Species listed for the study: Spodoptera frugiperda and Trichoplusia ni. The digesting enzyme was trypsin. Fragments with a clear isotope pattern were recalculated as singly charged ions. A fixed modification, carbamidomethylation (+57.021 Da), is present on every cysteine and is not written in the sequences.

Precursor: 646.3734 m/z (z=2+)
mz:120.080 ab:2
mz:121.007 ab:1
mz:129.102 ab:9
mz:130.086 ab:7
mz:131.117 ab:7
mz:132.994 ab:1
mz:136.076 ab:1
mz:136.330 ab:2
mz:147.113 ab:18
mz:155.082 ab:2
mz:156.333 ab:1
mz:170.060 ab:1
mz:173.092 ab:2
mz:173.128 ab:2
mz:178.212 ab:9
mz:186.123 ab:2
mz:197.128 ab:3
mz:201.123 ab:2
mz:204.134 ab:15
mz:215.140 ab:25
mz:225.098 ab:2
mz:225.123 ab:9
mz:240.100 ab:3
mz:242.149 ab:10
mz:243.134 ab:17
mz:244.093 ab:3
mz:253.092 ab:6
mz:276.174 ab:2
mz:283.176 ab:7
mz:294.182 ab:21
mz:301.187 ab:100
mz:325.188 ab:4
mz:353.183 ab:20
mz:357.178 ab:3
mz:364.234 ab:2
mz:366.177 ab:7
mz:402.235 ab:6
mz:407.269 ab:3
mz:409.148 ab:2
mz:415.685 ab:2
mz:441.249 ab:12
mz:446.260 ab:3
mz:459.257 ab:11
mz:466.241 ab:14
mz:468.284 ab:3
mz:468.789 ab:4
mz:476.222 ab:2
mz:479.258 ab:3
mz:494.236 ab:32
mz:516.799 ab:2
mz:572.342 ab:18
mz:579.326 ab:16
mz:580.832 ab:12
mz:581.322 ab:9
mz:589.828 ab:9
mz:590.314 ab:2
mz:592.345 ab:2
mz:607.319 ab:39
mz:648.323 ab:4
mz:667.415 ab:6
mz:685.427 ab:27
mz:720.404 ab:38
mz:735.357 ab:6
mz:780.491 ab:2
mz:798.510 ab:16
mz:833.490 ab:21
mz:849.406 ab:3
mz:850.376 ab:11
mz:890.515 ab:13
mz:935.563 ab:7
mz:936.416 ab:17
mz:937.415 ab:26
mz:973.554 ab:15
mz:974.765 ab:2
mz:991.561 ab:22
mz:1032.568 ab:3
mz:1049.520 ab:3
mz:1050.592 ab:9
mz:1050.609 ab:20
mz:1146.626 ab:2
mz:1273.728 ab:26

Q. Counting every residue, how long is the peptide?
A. Its length is 12 residues.

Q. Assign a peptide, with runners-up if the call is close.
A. {"IQDHIIIGTPGK": "99%"}

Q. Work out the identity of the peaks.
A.
301.19	y3
607.32	b5
720.40	b6
494.24	b4
685.43	y7
991.56	b9
833.49	b7
572.34	y6
147.11	y1
798.51	y8
579.33	a5
973.55	b9-H2O
204.13	y2
466.24	a4
890.52	b8
441.25	y5-H2O
580.83	y11-H2O(2+)
459.26	y5
242.15	b2
1050.59	y10
581.32	y11-NH3(2+)
225.12	b2-NH3
129.10	y1-H2O
589.83	y11(2+)
366.18	internal DHI
283.18	y3-H2O
130.09	y1-NH3
935.56	y9
253.09	internal DH
402.24	y4
667.42	y7-H2O
244.09	internal QD
1032.57	y10-H2O
479.26	internal DHII
357.18	b3
468.28	y9(2+)
516.80	y10-H2O(2+)
476.22	b4-H2O
155.08	internal PG
780.49	y8-H2O
225.10	internal DH-CO
364.23	internal HII
186.12	y2-H2O

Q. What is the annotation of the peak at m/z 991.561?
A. Identity of m/z 991.561: b9 - the first 9 residues (IQDHIIIGT), charge 1+.

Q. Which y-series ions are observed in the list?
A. y1, y2, y3, y4, y5, y6, y7, y8, y9, y10 and y11.